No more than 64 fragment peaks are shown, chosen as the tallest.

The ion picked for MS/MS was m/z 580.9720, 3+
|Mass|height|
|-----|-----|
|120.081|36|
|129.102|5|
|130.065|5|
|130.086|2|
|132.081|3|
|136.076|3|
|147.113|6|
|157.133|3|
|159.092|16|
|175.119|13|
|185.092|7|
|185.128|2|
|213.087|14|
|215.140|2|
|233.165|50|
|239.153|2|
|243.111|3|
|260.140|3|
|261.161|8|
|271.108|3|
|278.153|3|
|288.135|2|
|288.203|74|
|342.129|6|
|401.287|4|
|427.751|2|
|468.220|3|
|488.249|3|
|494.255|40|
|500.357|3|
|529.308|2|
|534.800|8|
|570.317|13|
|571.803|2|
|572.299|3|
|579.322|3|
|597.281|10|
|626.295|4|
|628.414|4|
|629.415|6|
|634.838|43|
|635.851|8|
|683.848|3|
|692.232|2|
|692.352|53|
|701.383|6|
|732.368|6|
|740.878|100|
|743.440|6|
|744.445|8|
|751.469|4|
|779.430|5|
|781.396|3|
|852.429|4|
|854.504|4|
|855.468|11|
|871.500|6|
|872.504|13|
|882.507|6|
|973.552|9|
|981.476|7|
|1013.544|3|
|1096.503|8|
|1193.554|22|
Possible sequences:
- FIPDEAGRPGIANDLR | secure
Chemical formula: C76H121N23O24
Calculated monoisotopic mass: 1739.8955 Da
Precursor mass error: -0.8 ppm
Intensity explained: 68%
Protein: 3-methylmercaptopropionyl-CoA dehydrogenase (Pden_0434, A1AZ54)
Protein positions: 233-248
Taxon: Paracoccus denitrificans
Neutral mass: 1739.894 Da
Residues whose order the peaks leave open: F1-I2, G7-R8, P9-D14
Fragment annotation:
mz,ion
740.88,y14 2+
288.20,y2
692.35,y13 2+
233.17,a2
634.84,y12 2+
494.26,y14 3+
120.08,imm(F)
213.09,internal-PD
175.12,y1
570.32,y11 2+
855.47,y8
261.16,b2
534.80,y10 2+
185.09,internal-PD-CO
342.13,internal-PDE
732.37,y14-NH3 2+
157.13,internal-IA-CO
185.13,internal-IA

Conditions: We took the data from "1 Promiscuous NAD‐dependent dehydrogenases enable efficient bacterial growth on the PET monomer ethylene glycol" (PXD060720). Sample organism: Paracoccus denitrificans SD1. Sample details: material: cells. Digestion enzyme: trypsin. Instrument and fragmentation method: Orbitrap Exploris 480, HCD.